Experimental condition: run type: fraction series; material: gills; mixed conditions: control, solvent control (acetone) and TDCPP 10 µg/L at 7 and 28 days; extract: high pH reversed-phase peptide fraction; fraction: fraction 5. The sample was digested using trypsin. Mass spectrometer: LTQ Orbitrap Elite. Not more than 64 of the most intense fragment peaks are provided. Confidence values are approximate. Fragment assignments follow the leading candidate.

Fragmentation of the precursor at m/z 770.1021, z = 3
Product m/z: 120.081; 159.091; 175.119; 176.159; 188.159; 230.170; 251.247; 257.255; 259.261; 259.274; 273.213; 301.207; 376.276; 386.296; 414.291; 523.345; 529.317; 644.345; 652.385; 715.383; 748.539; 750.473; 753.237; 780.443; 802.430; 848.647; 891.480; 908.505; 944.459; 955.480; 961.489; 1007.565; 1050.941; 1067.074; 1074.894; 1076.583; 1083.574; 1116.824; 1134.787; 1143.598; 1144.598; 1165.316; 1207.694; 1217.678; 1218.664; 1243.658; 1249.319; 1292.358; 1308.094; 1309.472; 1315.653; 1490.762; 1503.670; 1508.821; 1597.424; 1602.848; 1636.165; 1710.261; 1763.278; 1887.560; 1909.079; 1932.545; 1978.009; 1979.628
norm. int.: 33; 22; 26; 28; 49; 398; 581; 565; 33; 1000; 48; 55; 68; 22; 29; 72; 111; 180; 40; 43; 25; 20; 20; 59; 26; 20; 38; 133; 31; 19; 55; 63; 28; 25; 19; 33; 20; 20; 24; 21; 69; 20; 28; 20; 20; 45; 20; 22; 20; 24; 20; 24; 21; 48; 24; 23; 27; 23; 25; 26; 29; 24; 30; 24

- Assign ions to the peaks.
  376.276	y1
523.345	y2
652.385	y3
780.443	y4
908.505	y5
1007.565	y6
301.207	b1
414.291	b2
529.317	b3
644.345	b4
944.459	b6
891.480	y5-NH3
273.213	a1
386.296	a2
120.081	immonium F
159.091	immonium W
230.170	intact tag

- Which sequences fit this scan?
  [TMT6plex]-ALDDWNK[TMT6plex]VQQEFK[TMT6plex]
Match confidence: 0.99

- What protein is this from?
  Tetraspanin (MGAL_10B080476, A0A8B6HS44), residues 127 to 139.

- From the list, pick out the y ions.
  y1, y2, y3, y4, y5 and y6.

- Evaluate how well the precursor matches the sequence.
  The mass error is +0.6 ppm, as the calculated m/z is 770.1017.